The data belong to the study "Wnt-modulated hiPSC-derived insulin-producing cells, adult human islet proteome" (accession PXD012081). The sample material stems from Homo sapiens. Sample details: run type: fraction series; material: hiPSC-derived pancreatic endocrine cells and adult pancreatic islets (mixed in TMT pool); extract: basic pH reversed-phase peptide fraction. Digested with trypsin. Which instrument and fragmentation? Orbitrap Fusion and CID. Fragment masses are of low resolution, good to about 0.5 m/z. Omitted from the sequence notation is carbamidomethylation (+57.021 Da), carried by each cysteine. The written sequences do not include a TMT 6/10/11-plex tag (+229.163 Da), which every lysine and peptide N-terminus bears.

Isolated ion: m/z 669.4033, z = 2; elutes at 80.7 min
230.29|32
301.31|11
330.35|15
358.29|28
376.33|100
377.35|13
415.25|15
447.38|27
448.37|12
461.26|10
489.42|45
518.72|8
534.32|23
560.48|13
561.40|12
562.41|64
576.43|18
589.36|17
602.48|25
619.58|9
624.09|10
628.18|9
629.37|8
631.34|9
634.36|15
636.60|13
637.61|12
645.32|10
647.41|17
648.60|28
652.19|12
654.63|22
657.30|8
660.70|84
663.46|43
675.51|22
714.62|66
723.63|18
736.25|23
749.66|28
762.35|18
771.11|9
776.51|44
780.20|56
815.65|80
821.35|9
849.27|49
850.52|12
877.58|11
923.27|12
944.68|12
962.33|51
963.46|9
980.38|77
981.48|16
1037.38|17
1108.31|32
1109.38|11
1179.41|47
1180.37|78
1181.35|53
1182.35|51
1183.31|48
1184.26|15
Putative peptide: ACQFLIK - 99%
Formula: C56[13C]8H106N12[15N]2O14S
Calculated mass: 1336.7943 Da
Precursor mass error: -1.7 ppm
Intensity explained: 29%
Protein's organism: Homo sapiens
Interpreted peaks:
| m/z | ion |
|---|---|
| 376.33 | y1 |
| 489.42 | y2 |
| 602.48 | y3 |
| 749.66 | y4 |
| 877.58 | y5 |
| 301.31 | b1 |
| 461.26 | b2 |
| 589.36 | b3 |
| 736.25 | b4 |
| 849.27 | b5 |
| 962.33 | b6 |
| 358.29 | y1-H2O |
| 944.68 | b6-H2O |
| 660.70 | precursor-H2O++ |
| 377.35 | y1 13C |
| 963.46 | b6 13C |